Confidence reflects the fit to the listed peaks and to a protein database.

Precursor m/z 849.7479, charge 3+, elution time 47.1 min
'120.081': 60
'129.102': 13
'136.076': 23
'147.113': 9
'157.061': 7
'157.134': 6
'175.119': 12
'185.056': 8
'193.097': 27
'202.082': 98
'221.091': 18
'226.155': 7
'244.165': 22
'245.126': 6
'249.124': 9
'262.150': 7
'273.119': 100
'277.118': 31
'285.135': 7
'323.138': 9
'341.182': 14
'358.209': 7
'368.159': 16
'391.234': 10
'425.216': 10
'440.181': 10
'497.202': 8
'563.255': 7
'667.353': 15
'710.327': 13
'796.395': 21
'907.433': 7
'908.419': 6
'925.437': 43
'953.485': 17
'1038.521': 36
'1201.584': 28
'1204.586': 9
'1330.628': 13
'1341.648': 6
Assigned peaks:
120.081 F immonium
129.102 y1-H2O
147.113 y1
185.056 b2-NH3
202.082 b2
226.155 y2-H2O
244.165 y2
245.126 a3
273.119 b3
285.135 internal-HF
391.234 y3
563.255 internal-PAQEH
710.327 internal-PAQEHF
953.485 y8
1204.586 y11
1341.648 y12
Assignment: SNAIFGM[+15.9949]GVLAEHGGHPAQEHFPK
Est. probability: 90%
Mods: oxidation on M7; Matched intensity: 51%; Backbone bonds with an ion: 8 of 23; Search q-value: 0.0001; Protein: Importin-4 (IPO4, Q8TEX9); Location: 917-940; Protein's organism: Homo sapiens; Order taken from the database: S1-N2, I4-E12, G14-H16, P17-H21

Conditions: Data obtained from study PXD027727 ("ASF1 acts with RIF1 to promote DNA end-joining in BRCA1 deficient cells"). Organism: Homo sapiens. Conditions of this sample: strain: HEK293T; material: cells; genotype: overexpression of SFB-tagged ASF1B; treatment: bait: SFB-ASF1B; extract: tandem affinity purification. Peptides were generated by digestion with trypsin. Precursors were fragmented using HCD; instrument: Q Exactive HF.